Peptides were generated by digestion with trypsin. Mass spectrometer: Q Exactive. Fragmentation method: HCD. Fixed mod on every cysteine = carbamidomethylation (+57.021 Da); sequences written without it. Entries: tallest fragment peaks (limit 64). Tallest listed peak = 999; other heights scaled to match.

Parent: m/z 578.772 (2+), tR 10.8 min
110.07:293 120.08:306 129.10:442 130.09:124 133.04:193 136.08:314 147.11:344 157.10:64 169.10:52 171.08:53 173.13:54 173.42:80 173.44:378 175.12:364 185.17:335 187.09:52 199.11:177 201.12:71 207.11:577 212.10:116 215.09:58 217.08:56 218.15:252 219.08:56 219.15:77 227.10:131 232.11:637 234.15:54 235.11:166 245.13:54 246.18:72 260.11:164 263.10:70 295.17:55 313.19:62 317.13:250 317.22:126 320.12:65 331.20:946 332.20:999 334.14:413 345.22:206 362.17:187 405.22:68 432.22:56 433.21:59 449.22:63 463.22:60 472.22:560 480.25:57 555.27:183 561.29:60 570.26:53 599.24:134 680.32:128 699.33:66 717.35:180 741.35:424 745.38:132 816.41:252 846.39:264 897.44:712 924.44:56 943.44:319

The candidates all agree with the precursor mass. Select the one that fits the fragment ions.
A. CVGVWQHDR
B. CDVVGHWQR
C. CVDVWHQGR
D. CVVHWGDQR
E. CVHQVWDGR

A. Ion types: b and y; matched: 7 for A, 1 for B, 4 for C, 4 for D and 4 for E.

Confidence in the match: high
Peak identities:
mz,ion
110.07,H immonium
133.04,a1
175.12,y1
232.11,a2
260.11,b2
317.13,b3
362.17,y5-H2O^2+
449.22,y7^2+
555.27,y4
570.26,parent-NH3^2+
741.35,y5
897.44,y7